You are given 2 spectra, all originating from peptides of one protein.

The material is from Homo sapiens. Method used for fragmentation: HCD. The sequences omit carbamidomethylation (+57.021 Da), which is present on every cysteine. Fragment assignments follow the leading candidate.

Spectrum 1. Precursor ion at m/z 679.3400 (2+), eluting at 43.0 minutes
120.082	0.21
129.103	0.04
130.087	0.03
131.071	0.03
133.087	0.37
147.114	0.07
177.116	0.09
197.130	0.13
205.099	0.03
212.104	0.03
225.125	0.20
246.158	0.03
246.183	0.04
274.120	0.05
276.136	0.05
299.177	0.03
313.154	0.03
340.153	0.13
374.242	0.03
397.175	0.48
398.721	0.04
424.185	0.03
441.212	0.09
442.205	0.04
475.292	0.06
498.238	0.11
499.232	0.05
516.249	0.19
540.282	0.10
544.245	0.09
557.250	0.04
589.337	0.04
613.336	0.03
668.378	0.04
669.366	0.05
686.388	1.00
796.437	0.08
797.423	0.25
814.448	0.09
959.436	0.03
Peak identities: 120.082 imm(F), 129.103 y1-H2O+, 130.087 y1-NH3+, 147.114 y1+, 197.130 a2+, 205.099 internal GF, 212.104 internal PN, 225.125 b2+, 246.183 y2+, 276.136 internal FQ, 313.154 internal PNT, 340.153 b3+, 374.242 y3+, 397.175 b4+, 398.721 y7-H2O++, 441.212 internal QPNT, 475.292 y4+, 516.249 a5+, 540.282 internal PNTQV, 544.245 b5+, 589.337 y5+, 668.378 y6-H2O+, 669.366 y6-NH3+, 686.388 y6+, 796.437 y7-H2O+, 797.423 y7-NH3+, 814.448 y7+
Leading candidate: [Gln->pyro-Glu]-QLDGFQPNTQVK
Confidence: 99%

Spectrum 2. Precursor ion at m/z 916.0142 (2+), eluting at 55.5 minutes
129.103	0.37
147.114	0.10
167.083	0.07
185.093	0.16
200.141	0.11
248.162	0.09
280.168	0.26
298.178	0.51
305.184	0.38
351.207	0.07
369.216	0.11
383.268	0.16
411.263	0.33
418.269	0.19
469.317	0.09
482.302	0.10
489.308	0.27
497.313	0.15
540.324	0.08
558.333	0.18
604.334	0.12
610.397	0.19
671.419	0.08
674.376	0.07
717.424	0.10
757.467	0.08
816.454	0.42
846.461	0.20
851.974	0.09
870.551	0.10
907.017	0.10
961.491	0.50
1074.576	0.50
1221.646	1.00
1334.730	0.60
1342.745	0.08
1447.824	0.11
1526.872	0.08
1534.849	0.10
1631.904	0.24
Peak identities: 129.103 y1-H2O+, 147.114 y1+, 167.083 internal PS-H2O, 185.093 internal PS, 200.141 b2+, 248.162 y2+, 280.168 b3-NH3+, 298.178 internal PSI, 305.184 y3+, 369.216 internal APSI, 411.263 internal PSII, 418.269 y4+, 469.317 a5+, 489.308 y5+, 497.313 b5+, 558.333 internal PSIIF, 604.334 y6+, 610.397 b6+, 671.419 internal PSIIFI, 717.424 y7+, 757.467 b7+, 816.454 y15++, 846.461 y8+, 851.974 y16++, 870.551 b8+, 907.017 parent-H2O++, 961.491 y9+, 1074.576 y10+, 1221.646 y11+, 1334.730 y12+, 1342.745 b12+, 1447.824 y13+, 1526.872 b14+, 1534.849 y14+, 1631.904 y15+
Leading candidate: KAPSIIFIDELDAIGTK
Confidence: 99%

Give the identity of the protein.
26S proteasome regulatory subunit 6A (PSMC3, P17980).

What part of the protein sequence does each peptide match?
KAPSIIFIDELDAIGTK (278-294), QLDGFQPNTQVK (316-327).

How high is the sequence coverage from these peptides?
29 out of 439 residues (7%).